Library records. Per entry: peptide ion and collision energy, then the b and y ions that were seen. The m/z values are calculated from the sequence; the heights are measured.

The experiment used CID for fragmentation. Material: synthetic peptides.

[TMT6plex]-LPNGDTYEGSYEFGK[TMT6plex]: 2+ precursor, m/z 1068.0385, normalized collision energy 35
343.254  34 <b1>; 376.276  10 <y1>; 433.297  21 <y2>; 554.350  4 <b3>; 580.366  40 <y3>; 611.371  3 <b4>;
709.408  28 <y4>; 726.398  84 <b5>; 791.367  2 <y12++>; 827.446  7 <b6>; 848.389  2 <y13++>; 872.472  25 <y5>;
896.915  88 <y14++>; 959.504  18 <y6>; 990.509  18 <b7>; 1016.525  98 <y7>; 1119.552  39 <b8>; 1145.568  30 <y8>;
1176.573  8 <b9>; 1263.605  7 <b10>; 1308.631  20 <y9>; 1409.679  100 <y10>; 1426.669  9 <b11>; 1524.706  7 <y11>;
1555.711  23 <b12>; 1581.727  19 <y12>; 1695.770  3 <y13>; 1702.780  8 <b13>; 1759.801  4 <b14>; 1792.823  100 <y14>

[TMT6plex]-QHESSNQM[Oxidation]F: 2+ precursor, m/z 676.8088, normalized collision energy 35
313.122  8 <y2>; 358.229  4 <b1>; 441.180  1 <y3>; 456.722  6 <b6++>; 495.288  4 <b2>; 520.752  37 <b7++>;
555.223  2 <y4>; 594.269  100 <b8++>; 624.330  14 <b3>; 642.255  7 <y5>; 711.362  9 <b4>; 729.287  5 <y6>;
798.394  6 <b5>; 858.330  1 <y7>; 912.437  13 <b6>; 995.389  3 <y8>; 1040.496  21 <b7>

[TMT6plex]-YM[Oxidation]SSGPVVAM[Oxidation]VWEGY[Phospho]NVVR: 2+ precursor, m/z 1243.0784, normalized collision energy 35
373.256  4 <y3>; 393.234  20 <b1>; 487.299  6 <y4>; 540.269  16 <b2>; 601.274  5 <y9++>; 627.301  12 <b3>;
674.791  5 <y10++>; 710.310  4 <y11++>; 714.333  22 <b4>; 730.328  7 <y5>; 759.844  4 <y12++>; 771.354  30 <b5>;
787.350  100 <y6>; 809.378  2 <y13++>; 857.905  6 <y14++>; 868.407  6 <b6>; 886.416  2 <y15++>; 916.392  11 <y7>;
929.932  6 <y16++>; 967.476  52 <b7>; 973.448  2 <y17++>; 1046.965  13 <y18++>; 1066.544  79 <b8>; 1102.472  90 <y8>;
1137.581  62 <b9>; 1201.540  79 <y9>; 1284.617  45 <b10>; 1348.576  25 <y10>; 1383.685  48 <b11>; 1419.613  63 <y11>;
1518.681  30 <y12>; 1569.764  22 <b12>; 1617.750  3 <y13>; 1698.807  37 <b13>; 1714.802  26 <y14>; 1755.828  8 <b14>;
1771.824  24 <y15>; 1858.856  15 <y16>; 1945.888  15 <y17>; 1998.858  6 <b15>

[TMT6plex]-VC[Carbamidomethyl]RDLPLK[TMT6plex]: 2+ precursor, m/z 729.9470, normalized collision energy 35
329.239  2 <b1>; 376.276  21 <y1>; 485.771  5 <b6++>; 489.360  8 <y2>; 542.313  7 <b7++>; 565.831  9 <y7++>;
586.413  25 <y3>; 645.370  12 <b3>; 699.497  100 <y4>; 760.397  63 <b4>; 814.524  12 <y5>; 873.481  12 <b5>;
970.625  2 <y6>; 1083.618  14 <b7>; 1130.655  4 <y7>